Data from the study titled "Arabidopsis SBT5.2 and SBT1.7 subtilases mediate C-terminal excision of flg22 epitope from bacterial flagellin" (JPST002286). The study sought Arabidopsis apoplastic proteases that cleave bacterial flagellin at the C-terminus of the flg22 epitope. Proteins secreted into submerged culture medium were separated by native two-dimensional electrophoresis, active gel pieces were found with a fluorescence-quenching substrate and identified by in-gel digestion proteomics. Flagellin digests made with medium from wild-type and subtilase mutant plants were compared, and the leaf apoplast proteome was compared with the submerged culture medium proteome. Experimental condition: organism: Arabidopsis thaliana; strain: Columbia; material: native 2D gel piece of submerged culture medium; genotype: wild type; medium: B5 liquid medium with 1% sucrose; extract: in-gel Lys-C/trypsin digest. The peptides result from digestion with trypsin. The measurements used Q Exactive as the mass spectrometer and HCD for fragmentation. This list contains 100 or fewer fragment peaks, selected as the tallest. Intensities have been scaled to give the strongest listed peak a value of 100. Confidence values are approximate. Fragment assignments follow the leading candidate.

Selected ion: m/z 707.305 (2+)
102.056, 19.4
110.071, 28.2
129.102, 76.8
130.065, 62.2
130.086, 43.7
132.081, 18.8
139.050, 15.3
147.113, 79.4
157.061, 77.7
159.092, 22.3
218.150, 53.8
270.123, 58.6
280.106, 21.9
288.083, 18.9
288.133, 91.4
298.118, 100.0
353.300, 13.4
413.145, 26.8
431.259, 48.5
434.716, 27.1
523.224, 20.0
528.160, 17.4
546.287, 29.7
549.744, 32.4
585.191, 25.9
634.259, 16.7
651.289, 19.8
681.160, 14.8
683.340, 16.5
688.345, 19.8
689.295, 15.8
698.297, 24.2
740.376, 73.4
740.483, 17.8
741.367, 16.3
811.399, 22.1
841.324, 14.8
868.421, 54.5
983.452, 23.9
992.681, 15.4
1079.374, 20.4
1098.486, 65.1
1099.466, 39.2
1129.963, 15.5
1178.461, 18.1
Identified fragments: 147.113 (y1 +K), 218.150 (y2 +A), 431.259 (y4 +NV), 546.287 (y5 +D), 683.340 (y6 +H), 740.376 (y7 +G), 811.399 (y8 +A), 868.421 (y9 +G), 434.716 (y9²⁺), 983.452 (y10 +D), 1098.486 (y11 +D), 549.744 (y11²⁺), 634.259 (b12²⁺), 129.102 (y1-H2O), 130.086 (y1-NH3), 298.118 (b2-H2O), 413.145 (b3-H2O), 585.191 (b5-H2O), 1079.374 (b10-H2O), 1178.461 (b11-H2O), 102.056 (a1), 288.133 (a2), 698.297 (precursor-H2O²⁺), 288.083 (int(DDG)), 110.071 (immonium H), 159.092 (immonium W)
Suggested sequence: EWDDGAGHDNVAK
Confidence: firm
Could also be: none
Share of listed intensity explained: 68%; Precursor neutral mass: 1412.595 Da